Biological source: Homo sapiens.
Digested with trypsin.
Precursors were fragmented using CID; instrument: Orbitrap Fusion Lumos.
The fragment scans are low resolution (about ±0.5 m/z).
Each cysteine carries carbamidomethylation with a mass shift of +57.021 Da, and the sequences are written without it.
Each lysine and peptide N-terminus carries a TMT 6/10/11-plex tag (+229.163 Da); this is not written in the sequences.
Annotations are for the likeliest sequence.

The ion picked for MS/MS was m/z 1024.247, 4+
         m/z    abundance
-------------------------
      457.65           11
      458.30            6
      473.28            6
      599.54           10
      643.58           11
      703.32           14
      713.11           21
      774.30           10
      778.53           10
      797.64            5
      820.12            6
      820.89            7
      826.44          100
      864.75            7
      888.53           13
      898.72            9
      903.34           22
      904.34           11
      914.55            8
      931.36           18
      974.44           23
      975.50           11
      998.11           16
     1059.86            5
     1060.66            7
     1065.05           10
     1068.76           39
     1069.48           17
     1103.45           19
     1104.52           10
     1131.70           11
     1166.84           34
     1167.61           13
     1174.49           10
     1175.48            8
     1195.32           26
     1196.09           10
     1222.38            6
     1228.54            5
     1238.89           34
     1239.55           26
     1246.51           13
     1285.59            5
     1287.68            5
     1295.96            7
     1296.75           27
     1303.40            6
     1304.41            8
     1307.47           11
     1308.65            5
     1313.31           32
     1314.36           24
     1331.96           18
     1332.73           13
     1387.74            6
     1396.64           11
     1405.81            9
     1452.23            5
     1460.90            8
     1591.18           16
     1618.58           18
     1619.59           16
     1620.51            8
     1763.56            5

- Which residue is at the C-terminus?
  It is lysine (K).

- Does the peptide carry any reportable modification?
  No reportable modification.

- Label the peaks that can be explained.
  {"y2 +PK": 473.28, "y6": 914.55, "y6++": 457.65, "y10++": 643.58, "y14++": 820.89, "y15++ +R": 898.72, "y19++": 1068.76, "y21++ +PV": 1166.84, "y22++ +G": 1195.32, "y23++ +S": 1238.89, "y23+++": 826.44, "y26+++ +EAD": 931.36, "y27++ +E": 1460.90, "y28+++ +A": 998.11, "y35+++": 1222.38, "b5": 703.32, "b6 +A": 774.30, "b7 +E": 903.34, "b8 +A": 974.44, "b9 +E": 1103.45, "b10 +A": 1174.49, "b14": 1618.58, "b31++": 1591.18, "b7 iso1": 904.34, "b8 iso1": 975.50, "b9 iso1": 1104.52, "b10 iso1": 1175.48, "b14 iso1": 1619.59}

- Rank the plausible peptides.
  EASGEAEAEAEEADSGPVPGGERPAGEGQGEPTSRPK
Certainty: 99%
Lower-ranked matches: -

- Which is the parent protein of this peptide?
  Calmodulin-regulated spectrin-associated protein 3 (CAMSAP3, Q9P1Y5), residues 644 to 680.